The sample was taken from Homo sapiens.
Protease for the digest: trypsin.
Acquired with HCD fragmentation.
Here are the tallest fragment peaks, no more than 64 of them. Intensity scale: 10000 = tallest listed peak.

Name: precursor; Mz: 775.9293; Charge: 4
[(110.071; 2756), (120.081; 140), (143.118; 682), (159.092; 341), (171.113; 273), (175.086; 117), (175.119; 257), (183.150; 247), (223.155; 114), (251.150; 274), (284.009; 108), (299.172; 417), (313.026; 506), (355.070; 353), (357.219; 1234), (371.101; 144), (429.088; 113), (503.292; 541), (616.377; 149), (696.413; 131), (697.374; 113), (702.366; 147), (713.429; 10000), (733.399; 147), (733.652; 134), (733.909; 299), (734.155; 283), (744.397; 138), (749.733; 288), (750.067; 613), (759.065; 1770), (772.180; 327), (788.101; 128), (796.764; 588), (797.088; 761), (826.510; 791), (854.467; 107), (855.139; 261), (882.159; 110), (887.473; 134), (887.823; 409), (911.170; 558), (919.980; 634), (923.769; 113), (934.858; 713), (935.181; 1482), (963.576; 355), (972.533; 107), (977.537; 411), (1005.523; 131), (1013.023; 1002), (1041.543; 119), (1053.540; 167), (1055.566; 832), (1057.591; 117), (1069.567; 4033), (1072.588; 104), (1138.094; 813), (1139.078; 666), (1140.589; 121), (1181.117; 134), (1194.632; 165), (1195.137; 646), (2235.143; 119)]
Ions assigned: 713.43 y6, 1069.57 b19^2, 110.07 immonium H, 759.07 b20^3, 357.22 y6^2, 1013.02 b18^2, 1138.09 b20^2, 826.51 y7, 934.86 y24^3, 143.12 a2, 919.98 b17^2, 796.76 b21^3, 911.17 y23^3, 503.29 y4, 299.17 b3, 977.54 y25^3, 963.58 y8, 159.09 immonium W, 733.91 y25^4+2i, 734.16 y25^4+3i, 251.15 int LH, 171.11 b2, 175.12 y1, 1194.63 b21^2, 616.38 y5, 733.40 y25^4, 733.65 y25^4+i, 887.47 y22^3, 696.41 y6-NH3, 223.16 int LH-CO, 854.47 y21^3
Plausible peptides:
#1 GLQAAVQQWRSEGRTAVWLHIPILQSR 0.99
Modifications: none
Formula: C139H222N44O37
Precursor error: +1.2 ppm
Explained intensity: 75%
Backbone bonds with an ion: 13 of 26
Protein match: Nucleoside diphosphate-linked moiety X motif 6 (NUDT6, P53370)
Residues: 77-103
Neutral mass: 3099.688 Da
Residues whose order the peaks leave open: G1-L2, Q7-V17, L24-S26